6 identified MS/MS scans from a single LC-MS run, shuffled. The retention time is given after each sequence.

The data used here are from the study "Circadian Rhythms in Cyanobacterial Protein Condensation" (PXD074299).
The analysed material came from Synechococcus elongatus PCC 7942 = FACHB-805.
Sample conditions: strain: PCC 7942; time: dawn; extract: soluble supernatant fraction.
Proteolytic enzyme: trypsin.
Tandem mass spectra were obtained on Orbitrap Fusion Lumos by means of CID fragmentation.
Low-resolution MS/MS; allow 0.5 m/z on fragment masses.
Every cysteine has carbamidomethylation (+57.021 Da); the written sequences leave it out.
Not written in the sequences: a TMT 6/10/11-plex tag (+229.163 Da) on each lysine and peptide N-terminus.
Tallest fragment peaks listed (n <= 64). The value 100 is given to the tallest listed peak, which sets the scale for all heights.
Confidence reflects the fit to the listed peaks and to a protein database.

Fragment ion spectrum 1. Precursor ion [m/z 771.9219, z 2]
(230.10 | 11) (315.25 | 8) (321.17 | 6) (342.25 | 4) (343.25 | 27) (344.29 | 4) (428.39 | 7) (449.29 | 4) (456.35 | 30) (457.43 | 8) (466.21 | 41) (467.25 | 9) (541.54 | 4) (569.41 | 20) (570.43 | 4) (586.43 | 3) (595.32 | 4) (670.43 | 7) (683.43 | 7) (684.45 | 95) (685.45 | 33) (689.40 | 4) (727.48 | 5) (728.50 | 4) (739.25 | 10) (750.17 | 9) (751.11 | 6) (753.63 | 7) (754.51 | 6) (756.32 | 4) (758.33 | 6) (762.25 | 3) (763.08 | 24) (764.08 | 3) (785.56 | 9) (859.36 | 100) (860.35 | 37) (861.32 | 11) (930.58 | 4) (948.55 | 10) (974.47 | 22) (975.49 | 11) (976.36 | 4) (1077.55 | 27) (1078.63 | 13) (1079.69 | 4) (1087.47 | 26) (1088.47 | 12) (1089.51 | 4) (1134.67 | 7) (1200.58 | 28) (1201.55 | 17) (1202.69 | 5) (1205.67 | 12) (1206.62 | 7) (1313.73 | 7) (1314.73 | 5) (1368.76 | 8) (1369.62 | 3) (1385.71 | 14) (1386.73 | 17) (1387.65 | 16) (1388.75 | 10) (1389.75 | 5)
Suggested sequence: LLLDTYEGAYR [99%]
Marked peaks:
a1: 315.25
y2-NH3: 321.17
b1: 343.25
a2: 428.39
y4-NH3: 449.29
b2: 456.35
b2 13C: 457.43
y4: 466.21
y4 13C: 467.25
a3: 541.54
b3: 569.41
b3 13C: 570.43
y5: 595.32
b4: 684.45
b4 13C: 685.45
y6: 758.33
prec-H2O++: 763.08
b5: 785.56
y7: 859.36
y7 13C: 860.35
b6-H2O: 930.58
b6: 948.55
y8: 974.47
y8 13C: 975.49
b7: 1077.55
b7 13C: 1078.63
y9: 1087.47
y9 13C: 1088.47
b8: 1134.67
y10: 1200.58
y10 13C: 1201.55
b9: 1205.67
b9 13C: 1206.62
b10: 1368.76
b10 13C: 1369.62
Eluted at 80.0 min

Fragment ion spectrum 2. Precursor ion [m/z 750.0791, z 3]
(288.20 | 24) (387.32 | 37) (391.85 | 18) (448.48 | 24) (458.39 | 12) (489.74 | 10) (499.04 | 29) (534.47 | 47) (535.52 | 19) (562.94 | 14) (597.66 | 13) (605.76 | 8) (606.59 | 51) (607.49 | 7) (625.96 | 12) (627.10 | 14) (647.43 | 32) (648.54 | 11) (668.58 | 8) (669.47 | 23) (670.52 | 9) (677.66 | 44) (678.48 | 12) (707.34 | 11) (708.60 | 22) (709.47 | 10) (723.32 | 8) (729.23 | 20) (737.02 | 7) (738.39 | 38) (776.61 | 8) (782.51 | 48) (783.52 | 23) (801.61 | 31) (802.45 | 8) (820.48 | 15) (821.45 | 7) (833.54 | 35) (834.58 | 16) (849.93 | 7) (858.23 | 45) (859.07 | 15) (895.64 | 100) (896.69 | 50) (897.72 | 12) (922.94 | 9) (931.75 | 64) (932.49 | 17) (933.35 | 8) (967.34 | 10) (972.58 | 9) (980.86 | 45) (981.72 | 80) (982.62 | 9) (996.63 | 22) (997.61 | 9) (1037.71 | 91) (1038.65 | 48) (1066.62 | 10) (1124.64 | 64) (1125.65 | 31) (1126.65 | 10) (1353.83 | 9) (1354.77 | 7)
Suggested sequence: IDPNLITQSGM(ox)GELFVIR [99%]
Marked peaks:
y2: 288.20
y3: 387.32
b5++: 391.85
b6++: 448.48
b2: 458.39
b7++: 499.04
y4: 534.47
y4 13C: 535.52
y10++: 562.94
b9++: 606.59
b10-H2O++: 625.96
y11++: 627.10
y5: 647.43
y5 13C: 648.54
y12-H2O++: 668.58
b4: 669.47
b4 13C: 670.52
y12++: 677.66
b11++: 708.60
b12++: 737.02
y6: 776.61
b5: 782.51
b5 13C: 783.52
b13++: 801.61
y7: 833.54
y7 13C: 834.58
b14++: 858.23
b6: 895.64
b6 13C: 896.69
b15++: 931.75
b16++: 980.86
b7: 996.63
b7 13C: 997.61
b17++ or y9: 1037.71
y10: 1124.64
y10 13C: 1125.65
y12: 1353.83
y12 13C: 1354.77
Eluted at 87.1 min

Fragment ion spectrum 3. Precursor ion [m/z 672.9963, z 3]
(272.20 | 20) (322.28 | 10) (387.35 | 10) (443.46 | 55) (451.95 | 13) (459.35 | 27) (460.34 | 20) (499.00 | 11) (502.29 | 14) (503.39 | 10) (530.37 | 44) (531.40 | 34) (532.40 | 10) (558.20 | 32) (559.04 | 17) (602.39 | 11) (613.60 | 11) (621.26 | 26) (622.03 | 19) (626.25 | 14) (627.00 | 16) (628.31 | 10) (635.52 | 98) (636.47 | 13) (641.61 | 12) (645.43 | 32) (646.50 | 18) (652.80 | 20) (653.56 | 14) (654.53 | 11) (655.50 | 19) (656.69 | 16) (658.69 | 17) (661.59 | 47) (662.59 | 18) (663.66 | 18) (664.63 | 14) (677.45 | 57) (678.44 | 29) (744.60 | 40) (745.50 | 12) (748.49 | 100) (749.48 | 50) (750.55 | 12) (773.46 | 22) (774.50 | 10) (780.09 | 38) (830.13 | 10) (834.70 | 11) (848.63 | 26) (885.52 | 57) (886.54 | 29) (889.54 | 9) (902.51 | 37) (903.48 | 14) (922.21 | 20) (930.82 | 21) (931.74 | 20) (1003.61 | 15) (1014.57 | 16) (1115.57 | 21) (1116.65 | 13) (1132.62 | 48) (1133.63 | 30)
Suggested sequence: ETANQETEHAFAHFR [99%]
Marked peaks:
y2: 322.28
y7++: 443.46
y3: 459.35
b7++: 502.29
y4: 530.37
y9++ or b8-H2O++: 558.20
b9++: 635.52
b4: 645.43
b4 13C: 646.50
y5: 677.45
y5 13C: 678.44
b11++: 744.60
y6: 748.49
y6 13C: 749.48
b5: 773.46
b5 13C: 774.50
b12++: 780.09
y14++: 830.13
b13++: 848.63
y7: 885.52
y7 13C: 886.54
b6: 902.51
b6 13C: 903.48
b14++: 922.21
b7: 1003.61
y8: 1014.57
y9 or b8-NH3: 1115.57
b8: 1132.62
b8 13C: 1133.63
Eluted at 61.4 min

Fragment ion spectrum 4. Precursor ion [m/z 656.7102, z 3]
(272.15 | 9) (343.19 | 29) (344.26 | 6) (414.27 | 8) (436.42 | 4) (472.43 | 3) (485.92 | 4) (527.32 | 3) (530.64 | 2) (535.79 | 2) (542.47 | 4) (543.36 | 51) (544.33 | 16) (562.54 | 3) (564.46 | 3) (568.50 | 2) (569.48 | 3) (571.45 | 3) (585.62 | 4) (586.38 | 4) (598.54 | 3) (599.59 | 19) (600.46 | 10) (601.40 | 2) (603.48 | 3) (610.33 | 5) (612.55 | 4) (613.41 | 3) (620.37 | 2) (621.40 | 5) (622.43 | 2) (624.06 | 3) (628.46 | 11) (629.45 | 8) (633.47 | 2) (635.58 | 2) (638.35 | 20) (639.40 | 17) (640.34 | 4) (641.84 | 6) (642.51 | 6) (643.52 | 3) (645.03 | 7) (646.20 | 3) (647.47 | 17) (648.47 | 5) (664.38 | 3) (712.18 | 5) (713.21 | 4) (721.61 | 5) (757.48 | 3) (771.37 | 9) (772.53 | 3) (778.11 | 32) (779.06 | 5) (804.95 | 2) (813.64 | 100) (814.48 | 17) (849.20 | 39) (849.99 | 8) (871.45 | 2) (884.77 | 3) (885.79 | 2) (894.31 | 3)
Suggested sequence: IAPVFGGVNLEDIAAPR [99%]
Marked peaks:
y2: 272.15
y3 or b1: 343.19
y4 or b2: 414.27
y5: 527.32
b10++: 599.59
b4: 610.33
b5: 757.48
y7: 771.37
y7 13C: 772.53
b13++ or y15++: 778.11
b14++ or y16++: 813.64
b15++: 849.20
b7: 871.45
Eluted at 88.9 min

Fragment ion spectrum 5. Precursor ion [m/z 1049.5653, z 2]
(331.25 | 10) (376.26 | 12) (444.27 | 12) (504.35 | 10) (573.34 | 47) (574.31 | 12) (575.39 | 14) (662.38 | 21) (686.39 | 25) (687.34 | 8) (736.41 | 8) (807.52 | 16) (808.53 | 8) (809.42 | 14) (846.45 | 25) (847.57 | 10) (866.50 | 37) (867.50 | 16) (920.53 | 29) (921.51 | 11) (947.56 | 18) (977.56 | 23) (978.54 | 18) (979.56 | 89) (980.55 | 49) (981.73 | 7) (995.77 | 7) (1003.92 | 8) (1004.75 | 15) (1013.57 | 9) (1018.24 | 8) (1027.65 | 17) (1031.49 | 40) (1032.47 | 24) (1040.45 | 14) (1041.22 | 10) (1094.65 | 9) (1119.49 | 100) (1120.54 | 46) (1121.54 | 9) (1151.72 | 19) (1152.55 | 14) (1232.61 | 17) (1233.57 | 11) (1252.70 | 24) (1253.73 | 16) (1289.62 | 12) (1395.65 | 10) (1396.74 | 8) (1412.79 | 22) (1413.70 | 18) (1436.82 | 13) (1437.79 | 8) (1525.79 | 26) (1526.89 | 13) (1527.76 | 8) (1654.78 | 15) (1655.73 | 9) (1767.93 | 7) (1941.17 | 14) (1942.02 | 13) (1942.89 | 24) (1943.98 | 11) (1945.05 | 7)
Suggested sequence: TIELCTGDLGFSAQK [99%]
Marked peaks:
b1: 331.25
y1: 376.26
b2: 444.27
y2: 504.35
b3: 573.34
b3 13C: 574.31
y3: 575.39
y4: 662.38
b4: 686.39
b4 13C: 687.34
y5: 809.42
b5: 846.45
b5 13C: 847.57
y6: 866.50
y6 13C: 867.50
b6: 947.56
y7: 979.56
y7 13C: 980.55
prec-H2O++: 1040.45
y8: 1094.65
b8: 1119.49
b8 13C: 1120.54
y9: 1151.72
y9 13C: 1152.55
b9: 1232.61
b9 13C: 1233.57
y10: 1252.70
y10 13C: 1253.73
b10: 1289.62
y11-NH3: 1395.65
y11-NH3 13C: 1396.74
y11: 1412.79
y11 13C: 1413.70
b11: 1436.82
b11 13C: 1437.79
y12: 1525.79
y12 13C: 1526.89
y13: 1654.78
y13 13C: 1655.73
y14: 1767.93
Eluted at 78.8 min

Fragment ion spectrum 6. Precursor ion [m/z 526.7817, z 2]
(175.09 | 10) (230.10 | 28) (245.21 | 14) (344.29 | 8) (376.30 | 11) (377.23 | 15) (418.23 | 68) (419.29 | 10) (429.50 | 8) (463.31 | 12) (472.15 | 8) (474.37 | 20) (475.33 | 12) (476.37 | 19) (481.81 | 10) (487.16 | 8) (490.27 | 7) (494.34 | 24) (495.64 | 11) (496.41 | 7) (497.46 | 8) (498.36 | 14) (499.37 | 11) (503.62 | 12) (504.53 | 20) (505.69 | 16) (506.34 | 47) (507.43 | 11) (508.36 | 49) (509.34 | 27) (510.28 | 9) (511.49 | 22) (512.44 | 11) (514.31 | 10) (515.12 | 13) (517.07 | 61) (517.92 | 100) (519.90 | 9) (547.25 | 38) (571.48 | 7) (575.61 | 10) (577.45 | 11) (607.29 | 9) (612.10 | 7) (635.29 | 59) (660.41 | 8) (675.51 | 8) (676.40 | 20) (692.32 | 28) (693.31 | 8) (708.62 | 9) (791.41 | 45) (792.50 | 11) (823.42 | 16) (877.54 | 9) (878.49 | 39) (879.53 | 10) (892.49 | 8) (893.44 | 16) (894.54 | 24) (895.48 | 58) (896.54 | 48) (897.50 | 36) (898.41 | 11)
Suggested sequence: FEEGVSR [99%]
Marked peaks:
y1: 175.09
b1: 377.23
y4: 418.23
y4 13C: 419.29
b2: 506.34
b2 13C: 507.43
prec-H2O++: 517.92
y5: 547.25
a3: 607.29
b3: 635.29
y6: 676.40
b4: 692.32
b4 13C: 693.31
b5: 791.41
b5 13C: 792.50
b6: 878.49
b6 13C: 879.53
Eluted at 58.5 min